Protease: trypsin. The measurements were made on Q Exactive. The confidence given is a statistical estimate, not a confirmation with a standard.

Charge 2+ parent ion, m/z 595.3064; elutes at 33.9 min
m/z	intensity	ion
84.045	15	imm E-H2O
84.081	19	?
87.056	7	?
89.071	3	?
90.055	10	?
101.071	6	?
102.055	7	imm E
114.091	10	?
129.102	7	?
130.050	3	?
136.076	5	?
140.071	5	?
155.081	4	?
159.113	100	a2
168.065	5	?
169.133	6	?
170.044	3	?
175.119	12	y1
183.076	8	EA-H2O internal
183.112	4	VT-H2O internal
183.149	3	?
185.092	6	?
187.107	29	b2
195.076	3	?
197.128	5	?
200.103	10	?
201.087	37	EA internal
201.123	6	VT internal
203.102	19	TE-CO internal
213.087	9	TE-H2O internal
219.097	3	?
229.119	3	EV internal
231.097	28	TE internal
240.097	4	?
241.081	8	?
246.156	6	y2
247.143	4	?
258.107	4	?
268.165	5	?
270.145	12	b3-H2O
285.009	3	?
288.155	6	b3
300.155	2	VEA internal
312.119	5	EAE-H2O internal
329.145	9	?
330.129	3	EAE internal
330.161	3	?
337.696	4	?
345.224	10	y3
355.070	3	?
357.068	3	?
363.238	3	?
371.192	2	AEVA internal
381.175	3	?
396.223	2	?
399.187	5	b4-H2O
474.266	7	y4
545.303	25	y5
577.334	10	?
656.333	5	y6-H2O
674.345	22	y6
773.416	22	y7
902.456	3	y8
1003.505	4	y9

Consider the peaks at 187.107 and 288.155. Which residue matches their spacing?
A gap of 101.048 fits threonine (T), residue mass 101.048.

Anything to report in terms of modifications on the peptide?
Negative.

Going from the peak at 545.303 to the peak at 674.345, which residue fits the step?
The observed gap, 129.042, agrees with the residue mass of glutamate (E), 129.043.

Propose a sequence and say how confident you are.
- SVTEVEAEVAR: 99%